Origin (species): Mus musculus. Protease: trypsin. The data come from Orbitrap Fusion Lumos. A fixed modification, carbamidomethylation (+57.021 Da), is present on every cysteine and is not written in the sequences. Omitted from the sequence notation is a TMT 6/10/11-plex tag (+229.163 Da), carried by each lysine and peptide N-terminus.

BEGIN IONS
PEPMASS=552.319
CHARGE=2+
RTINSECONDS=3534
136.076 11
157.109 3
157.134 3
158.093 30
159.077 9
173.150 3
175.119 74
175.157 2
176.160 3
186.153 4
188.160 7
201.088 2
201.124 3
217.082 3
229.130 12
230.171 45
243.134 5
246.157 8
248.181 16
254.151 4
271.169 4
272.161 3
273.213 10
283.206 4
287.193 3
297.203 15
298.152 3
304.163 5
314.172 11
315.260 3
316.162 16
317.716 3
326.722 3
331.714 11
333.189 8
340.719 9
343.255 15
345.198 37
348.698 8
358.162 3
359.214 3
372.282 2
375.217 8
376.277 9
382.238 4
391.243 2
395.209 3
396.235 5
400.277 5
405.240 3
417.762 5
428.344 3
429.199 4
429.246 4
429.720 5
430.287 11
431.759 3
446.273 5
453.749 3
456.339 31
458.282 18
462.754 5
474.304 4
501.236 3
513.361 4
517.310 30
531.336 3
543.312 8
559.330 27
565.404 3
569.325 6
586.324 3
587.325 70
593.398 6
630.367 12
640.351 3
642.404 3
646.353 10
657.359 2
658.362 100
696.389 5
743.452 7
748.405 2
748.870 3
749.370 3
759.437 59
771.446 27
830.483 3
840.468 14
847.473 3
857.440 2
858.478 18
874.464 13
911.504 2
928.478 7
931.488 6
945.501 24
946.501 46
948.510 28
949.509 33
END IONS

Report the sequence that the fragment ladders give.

In neutral form, the 2+ precursor at m/z 552.319 has a mass of 1102.623 Da.

From a start of water plus a proton (19.018), the y ions read from the C-terminal end:
y1 175.119: +156.101 = R
y2 246.157: +71.038 = A
y3 333.189: +87.032 = S
y4 446.273: +113.084 = L/I
y5 517.310: +71.037 = A
y6 646.353: +129.043 = E
y7 759.437: +113.084 = L/I
Beyond the last y ion, up to the whole peptide (MH+): 344.19 = D with the terminal +229.16

b ions, from the N-terminus, starting at a proton (1.007):
b1 345.198: +344.191 = D with the terminal +229.16
b2 458.282: +113.084 = L/I
b3 587.325: +129.043 = E
b4 658.362: +71.037 = A
b5 771.446: +113.084 = L/I
b6 858.478: +87.032 = S
What remains between the final b ion and the whole peptide (MH+, less water)? 227.14 = a gap that may be A + R, or L/I + N, or Q + V (this step gives no order)

Record: peptide DLEAISAR, matched; mass 1102.619 Da, calculated. The ladders do not distinguish L from I.

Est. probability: 0.99
Fragment annotation:
175.12	y1
246.16	y2
333.19	y3
446.27	y4
517.31	y5
646.35	y6
759.44	y7
345.20	b1
458.28	b2
587.33	b3
658.36	b4
771.45	b5
858.48	b6
157.11	y1-H2O
158.09	y1-NH3
229.13	y2-NH3
316.16	y3-NH3
429.25	y4-NH3
640.35	b4-H2O
840.47	b6-H2O
911.50	b7-H2O
430.29	a2
559.33	a3
630.37	a4
743.45	a5
830.48	a6
543.31	precursor-H2O++
159.08	int SA
201.09	int EA
201.12	int IS
243.13	int LE
254.15	int AIS-H2O
272.16	int AIS
314.17	int LEA
230.17	tag ion